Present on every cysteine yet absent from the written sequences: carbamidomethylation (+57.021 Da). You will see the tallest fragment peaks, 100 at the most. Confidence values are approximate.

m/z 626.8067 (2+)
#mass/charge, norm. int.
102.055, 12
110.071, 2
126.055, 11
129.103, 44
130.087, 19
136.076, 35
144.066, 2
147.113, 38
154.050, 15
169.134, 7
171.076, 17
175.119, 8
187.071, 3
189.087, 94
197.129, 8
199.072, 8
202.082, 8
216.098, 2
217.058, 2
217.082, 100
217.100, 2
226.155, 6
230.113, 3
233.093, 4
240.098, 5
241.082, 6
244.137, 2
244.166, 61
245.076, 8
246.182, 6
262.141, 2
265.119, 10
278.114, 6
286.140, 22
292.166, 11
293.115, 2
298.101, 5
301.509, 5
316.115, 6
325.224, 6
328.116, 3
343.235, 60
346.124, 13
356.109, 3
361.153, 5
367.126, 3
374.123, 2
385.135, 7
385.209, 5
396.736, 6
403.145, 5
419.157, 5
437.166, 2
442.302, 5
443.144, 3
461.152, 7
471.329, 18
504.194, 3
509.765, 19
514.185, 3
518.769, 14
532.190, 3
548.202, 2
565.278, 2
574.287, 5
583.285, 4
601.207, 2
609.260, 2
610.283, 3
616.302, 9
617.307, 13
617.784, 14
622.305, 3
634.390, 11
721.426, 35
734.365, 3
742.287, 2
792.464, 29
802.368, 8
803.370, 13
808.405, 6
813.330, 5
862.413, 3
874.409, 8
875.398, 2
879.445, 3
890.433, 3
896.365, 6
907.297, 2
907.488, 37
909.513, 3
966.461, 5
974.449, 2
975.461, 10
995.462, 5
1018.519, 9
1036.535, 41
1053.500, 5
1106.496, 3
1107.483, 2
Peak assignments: 147.113 [y1+ +K], 246.182 [y2+ +V], 343.235 [y3+ +P], 471.329 [y4+ +K], 634.390 [y5+ +Y], 721.426 [y6+ +S], 792.464 [y7+ +A], 396.736 [y7++], 907.488 [y8+ +D], 1036.535 [y9+ +E], 518.769 [y9++], 583.285 [y10++ +E], 217.082 [b2+ +SE], 346.124 [b3+ +E], 461.152 [b4+ +D], 532.190 [b5+ +A], 1106.496 [b10+], 129.103 [y1-H2O+], 130.087 [y1-NH3+], 325.224 [y3-H2O+], 1018.519 [y9-H2O+], 509.765 [y9-H2O++], 574.287 [y10-H2O++], 199.072 [b2-H2O+], 328.116 [b3-H2O+], 443.144 [b4-H2O+], 514.185 [b5-H2O+], 601.207 [b6-H2O+], 189.087 [a2+], 504.194 [a5+], 169.134 [internal-PV-CO], 187.071 [internal-DA], 197.129 [internal-PV], 226.155 [internal-KP], 245.076 [internal-ED], 292.166 [internal-YK], 298.101 [internal-EDA-H2O], 316.115 [internal-EDA], 356.109 [internal-EED-H2O], 374.123 [internal-EED], 403.145 [internal-EDAS], 437.166 [internal-DASY], 102.055 [imm E], 136.076 [imm Y]
Top candidate: SEEDASYKPVK 99%
Modified residues: none | Chemical formula: C54H85N13O21 | Monoisotopic mass: 1251.5983 Da | Share of listed intensity explained: 67% | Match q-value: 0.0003 | Order not fixed by the main ion series: none

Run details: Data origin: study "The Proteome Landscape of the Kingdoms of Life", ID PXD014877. Sample details: organism: Gallus gallus; fraction: high-pH fraction 7. The peptides result from digestion with trypsin. Setup: Q Exactive, HCD.